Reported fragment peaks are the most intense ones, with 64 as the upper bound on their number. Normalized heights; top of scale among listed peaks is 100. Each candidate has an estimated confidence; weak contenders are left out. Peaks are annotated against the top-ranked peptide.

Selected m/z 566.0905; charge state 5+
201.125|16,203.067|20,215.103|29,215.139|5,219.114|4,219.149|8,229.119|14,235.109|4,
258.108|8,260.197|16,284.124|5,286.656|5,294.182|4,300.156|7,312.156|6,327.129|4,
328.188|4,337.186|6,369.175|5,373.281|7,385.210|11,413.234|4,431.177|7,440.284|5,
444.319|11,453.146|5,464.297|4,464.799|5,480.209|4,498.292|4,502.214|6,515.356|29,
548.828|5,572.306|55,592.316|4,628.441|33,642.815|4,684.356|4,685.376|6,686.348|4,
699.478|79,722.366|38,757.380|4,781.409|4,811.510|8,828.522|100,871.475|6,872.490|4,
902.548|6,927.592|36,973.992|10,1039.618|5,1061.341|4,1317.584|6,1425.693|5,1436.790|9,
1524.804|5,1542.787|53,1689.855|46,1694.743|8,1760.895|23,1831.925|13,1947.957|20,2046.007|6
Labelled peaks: 260.197 (y2) | 373.281 (y3) | 902.548 (y7) | 1039.618 (y8) | 722.366 (y11^2) | 1542.787 (y12) | 1689.855 (y13) | 1760.895 (y14) | 1831.925 (y15) | 973.992 (y16^2) | 2046.007 (y17) | 215.103 (b2) | 328.188 (b3) | 385.210 (b4) | 498.292 (b5) | 684.356 (b7) | 781.409 (b8) | 1425.693 (y11-H2O) | 258.108 (int DAA) | 284.124 (int EGP) | 300.156 (int GIE) | 312.156 (int PVD) | 369.175 (int GPVD)
Call: DVLGIEGPVDAAFVC(cam)EDHHVVH(cam)IIK (prob. 35%); DVLGIEGPVDAAFVC(cam)EDHH(cam)VVHIIK (prob. 35%); DVLGIEGPVDAAFVC(cam)EDH(cam)HVVHIIK (prob. 5%)
Precursor neutral mass: 2825.416 Da

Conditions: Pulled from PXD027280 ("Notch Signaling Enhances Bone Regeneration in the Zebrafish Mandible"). Taxonomy: Danio rerio. Conditions of this sample: material: regenerating mandible tissue. The sample was digested using trypsin. The experiment used Q Exactive HF as its mass spectrometer. These are deconvoluted peaks, so an ion of higher charge, the precursor included, can appear at its 1+ m/z.